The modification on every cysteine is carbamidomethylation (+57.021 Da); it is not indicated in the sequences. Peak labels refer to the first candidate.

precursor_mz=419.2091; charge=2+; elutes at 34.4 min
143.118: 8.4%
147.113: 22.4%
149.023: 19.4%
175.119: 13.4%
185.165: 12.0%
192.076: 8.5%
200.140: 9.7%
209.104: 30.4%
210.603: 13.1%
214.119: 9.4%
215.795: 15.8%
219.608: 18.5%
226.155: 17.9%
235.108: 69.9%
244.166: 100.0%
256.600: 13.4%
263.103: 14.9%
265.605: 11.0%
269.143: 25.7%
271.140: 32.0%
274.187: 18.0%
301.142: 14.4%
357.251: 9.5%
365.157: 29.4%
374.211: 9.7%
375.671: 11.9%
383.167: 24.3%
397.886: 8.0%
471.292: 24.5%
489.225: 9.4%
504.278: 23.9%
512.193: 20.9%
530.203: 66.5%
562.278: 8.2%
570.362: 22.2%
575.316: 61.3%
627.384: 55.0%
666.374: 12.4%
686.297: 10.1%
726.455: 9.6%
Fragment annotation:
175.119,y1
274.187,y2
504.278,y4
575.316,y5
263.103,b2
235.108,a2
Peptide call: DFATEVR
Posterior probability: 95%
Formula: C36H56N10O13
Calculated mass: 836.4028 Da
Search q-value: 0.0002
Protein match: Signal transducing adaptor molecule 2 (STAM2, G3N315)
Location: 88-94
Neutral mass: 836.404 Da
Order not fixed by the main ion series: D1-F2, T4-E5
Probable co-eluting peptide: AHSSM(ox)VGVNLPK, 3+, precursor 419.22. Ions: y1 147.113, b2 209.104, y2 244.166, y3 357.251, b4 383.167, y4 471.292, b5 530.203, y5 570.362, y6 627.384, b7 686.297, y7 726.455

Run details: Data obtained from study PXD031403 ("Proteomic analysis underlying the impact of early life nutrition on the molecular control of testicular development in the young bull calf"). The biological material was derived from Bos taurus. Proteins were cut into peptides with trypsin. Instrument used: Q Exactive. Fragmentation used: HCD.